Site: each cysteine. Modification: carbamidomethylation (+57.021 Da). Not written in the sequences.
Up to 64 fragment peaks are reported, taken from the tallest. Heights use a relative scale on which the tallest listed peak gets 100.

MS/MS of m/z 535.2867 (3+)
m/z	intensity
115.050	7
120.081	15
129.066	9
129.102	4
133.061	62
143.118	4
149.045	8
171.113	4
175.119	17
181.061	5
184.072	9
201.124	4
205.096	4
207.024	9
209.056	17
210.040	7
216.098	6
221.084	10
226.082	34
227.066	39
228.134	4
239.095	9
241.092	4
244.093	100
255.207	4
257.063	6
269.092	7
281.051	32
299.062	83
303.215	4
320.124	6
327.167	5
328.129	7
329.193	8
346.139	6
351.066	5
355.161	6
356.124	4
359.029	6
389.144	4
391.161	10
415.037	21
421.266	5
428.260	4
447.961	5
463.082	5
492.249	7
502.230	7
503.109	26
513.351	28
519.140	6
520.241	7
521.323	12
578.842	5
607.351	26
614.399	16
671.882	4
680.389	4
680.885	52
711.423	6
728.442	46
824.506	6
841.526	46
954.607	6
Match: DQFGN[+0.9840]SIINTPLKR (confidence 0.99)
Chemical formula: C70H114N20O23; Calculated mass: 1602.8366 Da; Precursor error: +1.1 ppm; Intensity explained: 53%; Backbone bonds with an ion: 11 of 13; Precursor neutral mass: 1602.838 Da
Fragment annotation:
115.050	7	unknown
120.081	15	imm F
129.066	9	unknown
129.102	4	unknown
133.061	62	unknown
143.118	4	unknown
149.045	8	unknown
171.113	4	unknown
175.119	17	y1
181.061	5	unknown
184.072	9	unknown
201.124	4	SI internal
205.096	4	FG internal
207.024	9	unknown
209.056	17	unknown
210.040	7	unknown
216.098	6	a2
221.084	10	unknown
226.082	34	b2-H2O
227.066	39	b2-NH3
228.134	4	IN internal
239.095	9	unknown
241.092	4	unknown
244.093	100	b2
255.207	4	unknown
257.063	6	unknown
269.092	7	unknown
281.051	32	unknown
299.062	83	unknown
303.215	4	y2
320.124	6	FGN[+0.9840] internal
327.167	5	unknown
328.129	7	unknown
329.193	8	unknown
346.139	6	unknown
351.066	5	unknown
355.161	6	unknown
356.124	4	unknown
359.029	6	unknown
389.144	4	unknown
391.161	10	b3
415.037	21	unknown
421.266	5	y7²⁺
428.260	4	unknown
447.961	5	unknown
463.082	5	unknown
492.249	7	unknown
502.230	7	unknown
503.109	26	unknown
513.351	28	y4
519.140	6	unknown
520.241	7	unknown
521.323	12	y9²⁺
578.842	5	y10²⁺
607.351	26	y11²⁺
614.399	16	y5
671.882	4	y12-H2O²⁺
680.389	4	unknown
680.885	52	y12²⁺
711.423	6	y6-NH3
728.442	46	y6
824.506	6	y7-NH3
841.526	46	y7
954.607	6	y8

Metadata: The sample derives from Homo sapiens. Protease for the digest: trypsin. The experiment used HCD for fragmentation.